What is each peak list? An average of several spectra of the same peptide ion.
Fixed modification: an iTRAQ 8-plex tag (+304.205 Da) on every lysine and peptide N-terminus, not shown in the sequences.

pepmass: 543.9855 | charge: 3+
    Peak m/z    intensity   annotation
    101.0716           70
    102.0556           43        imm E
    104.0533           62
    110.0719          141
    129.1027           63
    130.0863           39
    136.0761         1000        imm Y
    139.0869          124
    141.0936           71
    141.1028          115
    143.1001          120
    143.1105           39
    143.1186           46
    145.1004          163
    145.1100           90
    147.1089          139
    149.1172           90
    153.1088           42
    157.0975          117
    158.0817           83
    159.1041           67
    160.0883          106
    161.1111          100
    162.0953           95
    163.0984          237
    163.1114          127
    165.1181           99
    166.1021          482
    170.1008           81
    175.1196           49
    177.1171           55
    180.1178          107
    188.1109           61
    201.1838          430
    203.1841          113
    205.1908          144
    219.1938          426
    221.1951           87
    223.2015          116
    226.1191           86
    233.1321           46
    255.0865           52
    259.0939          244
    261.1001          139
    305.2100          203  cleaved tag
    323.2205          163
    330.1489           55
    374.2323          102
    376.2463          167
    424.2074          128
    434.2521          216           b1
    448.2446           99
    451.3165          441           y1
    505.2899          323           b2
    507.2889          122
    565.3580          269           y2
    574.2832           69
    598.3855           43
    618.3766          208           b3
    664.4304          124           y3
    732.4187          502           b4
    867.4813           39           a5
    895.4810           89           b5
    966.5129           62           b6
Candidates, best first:
* EALNYAVNK (very high, 99%)
Protein match: Nickel-binding periplasmic protein (nikA, P33590)
Protein positions: 289-297
Taxon: Escherichia coli
Order not shown by the fragments: none

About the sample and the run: Sample from Escherichia coli. Fragmentation type: HCD.